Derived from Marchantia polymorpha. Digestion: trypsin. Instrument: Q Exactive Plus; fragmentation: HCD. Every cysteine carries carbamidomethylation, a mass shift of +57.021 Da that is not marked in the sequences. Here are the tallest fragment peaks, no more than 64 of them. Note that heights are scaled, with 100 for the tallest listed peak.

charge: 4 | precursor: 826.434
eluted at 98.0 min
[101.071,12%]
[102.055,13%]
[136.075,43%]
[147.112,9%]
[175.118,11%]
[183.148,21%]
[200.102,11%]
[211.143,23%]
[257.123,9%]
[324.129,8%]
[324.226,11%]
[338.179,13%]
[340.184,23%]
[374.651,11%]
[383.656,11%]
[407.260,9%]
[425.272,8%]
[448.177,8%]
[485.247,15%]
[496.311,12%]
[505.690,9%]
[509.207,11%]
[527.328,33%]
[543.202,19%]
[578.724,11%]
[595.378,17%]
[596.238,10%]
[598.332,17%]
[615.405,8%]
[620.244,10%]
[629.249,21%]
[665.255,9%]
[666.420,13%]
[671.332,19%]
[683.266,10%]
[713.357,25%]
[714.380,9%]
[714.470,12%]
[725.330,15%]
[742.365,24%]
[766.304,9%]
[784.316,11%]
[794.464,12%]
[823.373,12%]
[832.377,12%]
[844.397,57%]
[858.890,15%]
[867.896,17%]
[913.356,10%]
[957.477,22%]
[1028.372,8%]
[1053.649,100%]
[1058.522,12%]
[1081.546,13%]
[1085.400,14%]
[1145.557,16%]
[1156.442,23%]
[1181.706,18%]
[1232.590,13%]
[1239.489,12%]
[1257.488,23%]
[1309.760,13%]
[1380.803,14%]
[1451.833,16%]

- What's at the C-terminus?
  Lysine, K.

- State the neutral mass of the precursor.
  The m/z less the proton mass (1.00728), all multiplied by 4, is 3301.707 Da.

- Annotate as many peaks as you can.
  immonium Q 101.071
immonium E 102.055
y1 147.112
int. PL-CO 183.148
int. AQ 200.102
int. PL 211.143
int. QQ 257.123
b3 324.129
int. PLL 324.226
int. PEI 340.184
b8-H2O²⁺ 383.656
int. TPLL 425.272
b9-H2O²⁺ 448.177
int. PLLTA 496.311
b10-H2O²⁺ 505.690
b5 509.207
y9²⁺ 527.328
b11²⁺ 543.202
b12²⁺ 578.724
int. PLLTAV 595.378
b6 596.238
y5 615.405
b13-H2O²⁺ 620.244
b13²⁺ 629.249
b7-H2O 665.255
b7 683.266
y6 714.470
b8-H2O 766.304
b8 784.316
b17-H2O²⁺ 832.377
b18-H2O²⁺ 867.896
b9 913.356
y9 1053.649
b11 1085.400
b12 1156.442
y10 1181.706
b13-H2O 1239.489
b13 1257.488
y11 1309.760
y12 1380.803
y13 1451.833

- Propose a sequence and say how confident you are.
  HADANSSTEDGATPLLTAVAAQQPEIVELLIK
Confidence in the match: 99%
Other candidates: none found

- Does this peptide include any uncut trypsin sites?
  Zero.

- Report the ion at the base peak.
  At m/z 1053.649: y9, corresponding to the last 9 residues (PEIVELLIK), charge 1+.